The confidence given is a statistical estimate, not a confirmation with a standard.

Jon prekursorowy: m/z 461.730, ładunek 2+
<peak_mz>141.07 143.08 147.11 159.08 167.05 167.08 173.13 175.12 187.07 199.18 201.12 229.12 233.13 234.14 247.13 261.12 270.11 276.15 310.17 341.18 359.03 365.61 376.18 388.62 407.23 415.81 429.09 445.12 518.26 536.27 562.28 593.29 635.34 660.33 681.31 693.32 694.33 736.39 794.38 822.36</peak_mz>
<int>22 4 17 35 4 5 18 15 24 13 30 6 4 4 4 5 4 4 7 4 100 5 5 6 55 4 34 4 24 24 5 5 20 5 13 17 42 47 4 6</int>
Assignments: 147.11 is y1 | 310.17 is y2 | 407.23 is y3 | 536.27 is y4 | 635.34 is y5 | 736.39 is y6 | 187.07 is b2 | 518.26 is y4-H2O | 270.11 is b3-H2O | 159.08 is a2
Call: GETVEPYK [confident, 99%]
Molecular formula: C41H63N9O15; Cleavages seen: 6 of 7; From protein: ATP-dependent RNA helicase A (DHX9, Q08211); Organism: Homo sapiens; Peptide ends: one end was not made by the enzyme; Stretches of unproven order: G1-E2

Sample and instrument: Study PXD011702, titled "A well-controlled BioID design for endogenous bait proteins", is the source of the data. Taxon: Homo sapiens. The study develops a BioID proximity-labelling design for endogenous p53 in which a T2A-BirA* module is knocked into the TP53 locus and a base editor converts T2A cleavage into a p53-BirA* fusion, giving isogenic control and bait populations. Endogenous-design samples are compared with forced overexpression of p53-BirA* and parental controls by label-free quantification after doxorubicin treatment, in biological triplicate. Sample details: strain: HCT116; material: cells; treatment: doxorubicin and biotin; dose: doxorubicin 1 µM; biotin 50 µM; time: 24 h; medium: McCoy's 5A with dialyzed FBS; extract: streptavidin enrichment of biotinylated proteins. Enzymatic digestion was performed using trypsin. Instrument = Q Exactive. Peaks come from MaxQuant's processed lists, in which most multiply charged fragments are given as 1+.